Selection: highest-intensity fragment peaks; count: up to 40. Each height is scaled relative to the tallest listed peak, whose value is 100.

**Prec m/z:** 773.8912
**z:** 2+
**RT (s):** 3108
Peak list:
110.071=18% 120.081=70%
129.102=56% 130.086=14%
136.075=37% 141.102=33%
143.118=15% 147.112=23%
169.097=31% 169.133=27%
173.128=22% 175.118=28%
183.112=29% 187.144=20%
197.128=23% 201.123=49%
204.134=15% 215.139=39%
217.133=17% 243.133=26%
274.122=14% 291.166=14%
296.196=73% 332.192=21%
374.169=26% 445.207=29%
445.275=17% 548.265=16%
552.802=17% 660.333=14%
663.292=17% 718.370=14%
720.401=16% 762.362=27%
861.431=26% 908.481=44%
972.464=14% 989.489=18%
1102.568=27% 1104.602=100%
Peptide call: APFEIQVVDE[Carbamidomethyl]ASGK [leaning]
Neutral mass: 1545.768 Da
Explained peaks:
120.081  imm. F
129.102  y1-H2O
130.086  y1-NH3
141.102  a2
147.112  y1
169.097  b2
204.134  y2
291.166  y3
374.169  int. PFE
445.207  b4
548.265  y5
663.292  y6
762.362  y7
861.431  y8
972.464  y9-NH3
989.489  y9
1102.568  y10

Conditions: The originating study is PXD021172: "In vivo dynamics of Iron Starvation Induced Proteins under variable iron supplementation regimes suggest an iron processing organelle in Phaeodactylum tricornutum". The sample derives from Phaeodactylum tricornutum. Experimental condition: material: cells. The proteins were cleaved with trypsin. Instrument for these spectra: Q Exactive Plus.